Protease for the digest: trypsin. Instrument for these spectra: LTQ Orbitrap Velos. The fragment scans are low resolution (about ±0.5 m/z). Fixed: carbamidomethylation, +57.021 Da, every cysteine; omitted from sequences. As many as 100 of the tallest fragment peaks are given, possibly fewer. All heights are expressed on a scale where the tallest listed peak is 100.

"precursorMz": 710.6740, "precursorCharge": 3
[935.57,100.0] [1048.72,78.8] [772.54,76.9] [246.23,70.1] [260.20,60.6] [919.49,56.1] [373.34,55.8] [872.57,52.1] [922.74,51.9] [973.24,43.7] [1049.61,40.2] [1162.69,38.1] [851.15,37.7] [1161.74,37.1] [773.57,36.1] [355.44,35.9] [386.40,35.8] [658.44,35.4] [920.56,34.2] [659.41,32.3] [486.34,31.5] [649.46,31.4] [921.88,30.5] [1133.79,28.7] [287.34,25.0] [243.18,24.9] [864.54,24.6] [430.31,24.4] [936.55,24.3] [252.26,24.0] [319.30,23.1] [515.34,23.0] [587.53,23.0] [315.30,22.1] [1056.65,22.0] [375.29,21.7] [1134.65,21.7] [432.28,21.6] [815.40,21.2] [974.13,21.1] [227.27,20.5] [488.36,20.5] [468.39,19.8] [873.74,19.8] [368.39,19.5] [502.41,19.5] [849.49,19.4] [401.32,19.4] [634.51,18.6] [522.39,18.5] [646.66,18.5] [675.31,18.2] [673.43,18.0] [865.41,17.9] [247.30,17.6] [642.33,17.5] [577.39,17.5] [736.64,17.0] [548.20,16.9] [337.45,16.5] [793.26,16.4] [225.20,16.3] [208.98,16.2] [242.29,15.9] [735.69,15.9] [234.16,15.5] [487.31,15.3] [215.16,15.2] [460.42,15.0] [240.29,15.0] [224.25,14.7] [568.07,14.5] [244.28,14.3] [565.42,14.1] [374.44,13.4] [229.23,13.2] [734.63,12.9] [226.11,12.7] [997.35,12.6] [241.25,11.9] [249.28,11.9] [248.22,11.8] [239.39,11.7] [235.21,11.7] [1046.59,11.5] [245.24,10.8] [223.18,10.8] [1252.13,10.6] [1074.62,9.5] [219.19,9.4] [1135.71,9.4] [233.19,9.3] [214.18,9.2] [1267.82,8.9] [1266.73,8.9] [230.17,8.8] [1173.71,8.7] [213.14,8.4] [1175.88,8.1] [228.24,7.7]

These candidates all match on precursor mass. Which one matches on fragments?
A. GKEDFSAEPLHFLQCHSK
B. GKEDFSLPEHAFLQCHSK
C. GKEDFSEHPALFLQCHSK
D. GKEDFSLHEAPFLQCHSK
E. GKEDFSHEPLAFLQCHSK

GKEDFSAEPLHFLQCHSK, listed as A. The matched b and y ions number 20 for A, 14 for B, 14 for C, 14 for D and 14 for E.

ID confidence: firm
Peak identities: 234.16 = y2, 287.34 = a3, 315.30 = b3, 368.39 = b7(2+), 430.31 = b4, 577.39 = b5, 642.33 = y5-17, 649.46 = y16(3+), 736.64 = b13(2+), 772.54 = y6, 773.57 = y6+i, 851.15 = y14(2+), 864.54 = b8, 919.49 = y7, 920.56 = y7+i, 973.24 = y16(2+), 1056.65 = y8, 1074.62 = b10, 1266.73 = y10, 1267.82 = y10+i